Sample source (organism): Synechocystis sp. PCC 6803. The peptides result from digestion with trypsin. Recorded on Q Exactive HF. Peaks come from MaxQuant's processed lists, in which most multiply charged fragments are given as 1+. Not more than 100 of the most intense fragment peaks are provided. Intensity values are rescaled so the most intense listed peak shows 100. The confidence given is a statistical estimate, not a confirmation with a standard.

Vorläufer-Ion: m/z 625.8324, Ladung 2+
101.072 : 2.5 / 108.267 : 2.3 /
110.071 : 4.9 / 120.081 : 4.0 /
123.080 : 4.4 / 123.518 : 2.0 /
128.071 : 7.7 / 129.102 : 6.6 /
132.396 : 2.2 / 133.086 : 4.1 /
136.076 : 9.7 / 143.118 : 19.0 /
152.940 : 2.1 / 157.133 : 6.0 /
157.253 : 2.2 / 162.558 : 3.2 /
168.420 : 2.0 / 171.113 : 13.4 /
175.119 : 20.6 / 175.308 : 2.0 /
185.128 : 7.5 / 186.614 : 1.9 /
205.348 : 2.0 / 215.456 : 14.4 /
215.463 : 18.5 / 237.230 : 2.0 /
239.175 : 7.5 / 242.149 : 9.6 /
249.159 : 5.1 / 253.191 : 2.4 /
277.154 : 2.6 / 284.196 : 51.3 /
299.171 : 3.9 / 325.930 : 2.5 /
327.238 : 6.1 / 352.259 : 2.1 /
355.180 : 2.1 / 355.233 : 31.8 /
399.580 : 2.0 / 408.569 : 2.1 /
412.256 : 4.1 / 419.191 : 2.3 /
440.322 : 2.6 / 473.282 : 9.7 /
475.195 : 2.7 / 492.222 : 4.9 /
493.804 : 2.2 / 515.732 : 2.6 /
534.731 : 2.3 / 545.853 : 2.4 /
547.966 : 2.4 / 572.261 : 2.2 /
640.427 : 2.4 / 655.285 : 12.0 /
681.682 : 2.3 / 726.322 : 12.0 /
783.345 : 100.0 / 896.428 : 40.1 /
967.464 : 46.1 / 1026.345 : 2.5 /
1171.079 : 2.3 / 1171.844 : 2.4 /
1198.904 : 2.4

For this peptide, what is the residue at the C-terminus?
Arginine, symbol R.

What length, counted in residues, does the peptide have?
A total of 12 residues.

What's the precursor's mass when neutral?
1249.650 Da, obtained as 2 × (m/z − 1.00728).

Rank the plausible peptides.
GIIAIGAYAMDR [99%]

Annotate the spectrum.
175.119  y1
492.222  y4
655.285  y5
726.322  y6
783.345  y7
896.428  y8
967.464  y9
171.113  b2
284.196  b3
355.233  b4
475.195  y4-17
143.118  a2
327.238  a4
157.133  internal-IA-28
185.128  internal-IA
242.149  internal-AIG
136.076  imm. Y

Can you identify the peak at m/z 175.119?
The peak at m/z 175.119 belongs to y1, i.e. the last residue (R), charge 1+.

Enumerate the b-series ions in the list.
b2, b3 and b4.

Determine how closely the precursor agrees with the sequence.
The error is +1.1 ppm, given a calculated m/z of 625.8317.